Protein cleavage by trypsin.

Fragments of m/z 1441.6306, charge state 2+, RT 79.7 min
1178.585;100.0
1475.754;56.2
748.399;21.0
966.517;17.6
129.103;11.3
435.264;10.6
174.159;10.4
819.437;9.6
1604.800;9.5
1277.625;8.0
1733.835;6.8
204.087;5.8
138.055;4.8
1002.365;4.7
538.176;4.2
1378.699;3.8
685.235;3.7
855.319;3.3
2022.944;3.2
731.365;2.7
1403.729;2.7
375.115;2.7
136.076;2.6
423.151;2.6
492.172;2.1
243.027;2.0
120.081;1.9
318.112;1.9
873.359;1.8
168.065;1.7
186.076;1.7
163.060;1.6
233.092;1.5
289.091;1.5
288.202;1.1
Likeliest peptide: YGSDDFSTEFEEPTVPDFAPTDFLR
Chance of being right: 0.99
PTMs: none
Explained intensity: 77%
Bond coverage: 12 of 24
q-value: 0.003
Measured neutral mass: 2881.247 Da
Marked peaks: 120.081 = immonium F, 136.076 = immonium Y, 288.202 = y(2), 375.115 = internal GSDD, 423.151 = b(4), 538.176 = b(5), 731.365 = y(6)-NH3, 748.399 = y(6), 819.437 = y(7), 855.319 = b(8)-H2O, 966.517 = y(8), 1002.365 = b(9), 1178.585 = y(10), 1378.699 = y(12), 1475.754 = y(13), 1604.800 = y(14), 1733.835 = y(15)